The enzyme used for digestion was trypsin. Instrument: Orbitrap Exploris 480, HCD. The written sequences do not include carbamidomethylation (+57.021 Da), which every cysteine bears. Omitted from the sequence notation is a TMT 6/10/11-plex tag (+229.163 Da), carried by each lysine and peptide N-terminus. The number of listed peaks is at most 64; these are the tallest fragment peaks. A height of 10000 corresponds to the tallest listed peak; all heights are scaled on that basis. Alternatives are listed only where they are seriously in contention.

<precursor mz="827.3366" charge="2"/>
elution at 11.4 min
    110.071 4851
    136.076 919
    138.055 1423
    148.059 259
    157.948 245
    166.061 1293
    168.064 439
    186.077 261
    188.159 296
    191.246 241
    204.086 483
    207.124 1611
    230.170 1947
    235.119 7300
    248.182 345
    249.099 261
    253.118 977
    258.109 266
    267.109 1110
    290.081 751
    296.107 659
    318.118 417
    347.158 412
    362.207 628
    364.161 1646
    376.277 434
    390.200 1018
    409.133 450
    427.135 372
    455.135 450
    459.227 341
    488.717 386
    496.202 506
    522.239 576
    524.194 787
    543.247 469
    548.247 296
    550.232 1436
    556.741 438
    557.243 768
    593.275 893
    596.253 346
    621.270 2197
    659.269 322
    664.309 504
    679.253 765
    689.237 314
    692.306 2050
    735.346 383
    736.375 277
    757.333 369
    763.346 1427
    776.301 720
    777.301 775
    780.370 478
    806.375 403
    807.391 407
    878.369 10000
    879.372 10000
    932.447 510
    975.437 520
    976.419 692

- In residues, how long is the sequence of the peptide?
  12 residues in total.

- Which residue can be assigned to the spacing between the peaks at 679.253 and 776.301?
  The distance between the peaks is 97.048, which fits the residue mass of proline (P), 97.053.

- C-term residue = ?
  Alanine, symbol A.

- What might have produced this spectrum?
  CCAAADPHECYA
ID confidence: near certain

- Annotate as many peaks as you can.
  110.071 [H immonium] | 136.076 [Y immonium] | 207.124 [int. PH-CO] | 230.170 [intact tag] | 235.119 [int. PH] | 249.099 [int. HE-H2O] | 253.118 [y_2] | 258.109 [int. AAD] | 267.109 [int. HE] | 290.081 [int. EC] | 362.207 [a_1] | 364.161 [int. PHE] | 390.200 [b_1] | 522.239 [a_2] | 524.194 [int. PHEC] | 550.232 [b_2] | 556.741 [b_8++] | 593.275 [a_3] | 621.270 [b_3] | 664.309 [a_4] | 679.253 [y_5] | 692.306 [b_4] | 735.346 [a_5] | 763.346 [b_5] | 776.301 [y_6] | 878.369 [b_6] | 879.372 [b_6 13C] | 975.437 [b_7]

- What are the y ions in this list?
  y2, y5 and y6.

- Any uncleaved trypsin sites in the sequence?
  There are none.

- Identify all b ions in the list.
  b1, b2, b3, b4, b5, b6, b7 and b8.

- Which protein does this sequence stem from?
  Albumin (ALB, P02768), residues 384 to 395.